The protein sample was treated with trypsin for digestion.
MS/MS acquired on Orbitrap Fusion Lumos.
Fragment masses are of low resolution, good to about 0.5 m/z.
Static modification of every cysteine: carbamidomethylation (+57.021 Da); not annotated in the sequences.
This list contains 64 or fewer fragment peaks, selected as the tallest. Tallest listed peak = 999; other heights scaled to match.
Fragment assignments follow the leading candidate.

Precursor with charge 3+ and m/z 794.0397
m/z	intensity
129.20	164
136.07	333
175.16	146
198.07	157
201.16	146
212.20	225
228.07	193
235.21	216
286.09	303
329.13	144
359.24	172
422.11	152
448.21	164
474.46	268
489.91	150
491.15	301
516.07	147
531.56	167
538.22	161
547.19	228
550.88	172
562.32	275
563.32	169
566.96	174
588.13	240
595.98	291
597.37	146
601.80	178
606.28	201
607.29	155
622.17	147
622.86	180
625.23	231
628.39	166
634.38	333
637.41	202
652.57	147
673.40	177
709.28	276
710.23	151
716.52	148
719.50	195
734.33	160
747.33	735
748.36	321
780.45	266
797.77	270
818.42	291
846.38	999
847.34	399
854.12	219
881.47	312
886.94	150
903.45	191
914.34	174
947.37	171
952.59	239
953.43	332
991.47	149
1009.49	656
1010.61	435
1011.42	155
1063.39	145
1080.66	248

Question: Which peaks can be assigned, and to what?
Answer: 491.15 y4+; 562.32 y5+ +A; 709.28 y6+ +F; 780.45 y7+ +A; 881.47 y8+ +T; 952.59 y9+ +A; 1009.49 y10+ +G; 1080.66 y11+ +A; 547.19 b5+; 634.38 b6+ +S; 747.33 b7+ +L; 846.38 b8+ +V; 947.37 b9+ +T; 474.46 b9++; 991.47 y10-H2O+; 601.80 b12-H3PO4++; 637.41 b13-H3PO4++; 606.28 b11-H2O++ or a6+; 710.23 y6+ iso1; 748.36 b7+ iso1; 847.34 b8+ iso1; 1010.61 y10+ iso1

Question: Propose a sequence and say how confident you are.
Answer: TRSSDSLVTDS[+79.9663]AAGATAFACALK
Conf.: strong
Runners-up: TRSSDSLVT[+79.9663]DSAAGATAFACALK - very weak

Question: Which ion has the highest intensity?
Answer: At m/z 846.38 the ion is b8+, which denotes the first 8 residues (TRSSDSLV), charge 1+.

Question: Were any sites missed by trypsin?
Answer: Yes; the enzyme missed 1, after R2.

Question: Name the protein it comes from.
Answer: Repressible alkaline phosphatase (PHO8, P11491), residues 113 to 135.